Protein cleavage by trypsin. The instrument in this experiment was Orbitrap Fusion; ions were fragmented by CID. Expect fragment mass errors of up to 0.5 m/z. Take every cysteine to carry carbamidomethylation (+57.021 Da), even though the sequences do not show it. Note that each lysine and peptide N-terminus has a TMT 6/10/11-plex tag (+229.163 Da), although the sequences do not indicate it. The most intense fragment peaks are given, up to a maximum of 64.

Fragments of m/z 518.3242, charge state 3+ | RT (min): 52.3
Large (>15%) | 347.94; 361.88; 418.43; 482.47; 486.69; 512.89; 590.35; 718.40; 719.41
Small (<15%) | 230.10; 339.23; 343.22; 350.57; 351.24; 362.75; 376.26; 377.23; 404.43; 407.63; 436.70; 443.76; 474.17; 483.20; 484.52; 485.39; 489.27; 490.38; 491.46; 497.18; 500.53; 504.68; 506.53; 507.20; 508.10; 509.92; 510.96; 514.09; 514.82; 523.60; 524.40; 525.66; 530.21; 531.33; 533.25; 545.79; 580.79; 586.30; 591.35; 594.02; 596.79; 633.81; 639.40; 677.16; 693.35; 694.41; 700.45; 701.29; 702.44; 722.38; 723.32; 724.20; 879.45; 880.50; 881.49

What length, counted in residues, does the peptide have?
It contains 9 residues.

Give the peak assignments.
y1+ +K	376.26
y2+ +L	489.27
y3+ +T	590.35
y4+ +Q	718.40
b1+ +I	343.22
b4+ +QNH	722.38
b4++	361.88
b5++ +I	418.43
b6++ +Q	482.47
y2+ M+1	490.38
y3+ M+1	591.35

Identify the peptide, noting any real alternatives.
IQNHIQTLK
Assignment confidence: near certain, 99%

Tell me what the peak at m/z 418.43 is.
The annotation at m/z 418.43 is b5++, which stands for the first 5 residues (IQNHI), charge 2+.

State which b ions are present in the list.
b1, b4, b5 and b6.

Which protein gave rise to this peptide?
Dystrophin (DMD, P11532), residues 1053 to 1061.

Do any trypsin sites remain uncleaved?
None were missed.